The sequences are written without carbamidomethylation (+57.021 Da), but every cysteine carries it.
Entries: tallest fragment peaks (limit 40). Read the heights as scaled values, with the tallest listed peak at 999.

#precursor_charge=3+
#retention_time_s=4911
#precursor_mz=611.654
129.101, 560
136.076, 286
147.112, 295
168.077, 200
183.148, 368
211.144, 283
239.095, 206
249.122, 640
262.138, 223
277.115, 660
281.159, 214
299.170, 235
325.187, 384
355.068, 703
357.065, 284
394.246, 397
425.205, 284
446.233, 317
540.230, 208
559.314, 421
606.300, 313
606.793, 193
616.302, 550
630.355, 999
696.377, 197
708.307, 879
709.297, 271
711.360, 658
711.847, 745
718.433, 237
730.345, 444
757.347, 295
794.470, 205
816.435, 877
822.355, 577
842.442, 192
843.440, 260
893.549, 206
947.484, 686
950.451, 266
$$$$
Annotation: 147.112 is y1+, 262.138 is y2+, 425.205 is y3+, 540.230 is y4+, 708.307 is y6+, 822.355 is y7+, 950.451 is y8+, 606.300 is y10++, 711.360 is y12++, 299.170 is b3+, 129.101 is y1-H2O+, 168.077 is b2-H2O+, 281.159 is b3-H2O+, 394.246 is b4-H2O+, 718.433 is b7-H2O+, 696.377 is b13-NH3++, 325.187 is internal PLN, 136.076 is imm. Y
Top hit: QGLLPLNFKNPADYDK
Est. probability: 99%
Calculated mass: 1831.9468 Da; Explained intensity: 40%; Bonds covered: 10 of 15; Source protein: Aconitate hydratase, mitochondrial (ACO1, P19414); Neutral mass: 1831.940 Da; Order not fixed by the main ion series: Q1-L3, P5-L6, N7-F8, P11-A12

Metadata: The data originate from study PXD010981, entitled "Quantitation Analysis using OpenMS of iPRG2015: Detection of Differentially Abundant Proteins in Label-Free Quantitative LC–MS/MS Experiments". Organism: Saccharomyces cerevisiae. Benchmark study testing how statistical analysis affects the detection of differentially abundant proteins in label-free LC-MS/MS. Four samples with a constant yeast tryptic digest background were spiked with six proteins at different known amounts, and each sample was analysed in three acquisitions. This project holds the OpenMS analysis exported to mzTab. The sample: strain: S288c (ATCC 204508); material: tryptic digest of whole cells with spiked-in protein digests; spike-in mixture: sample 1. Protease: trypsin. Fragmentation: HCD; instrument: Q Exactive.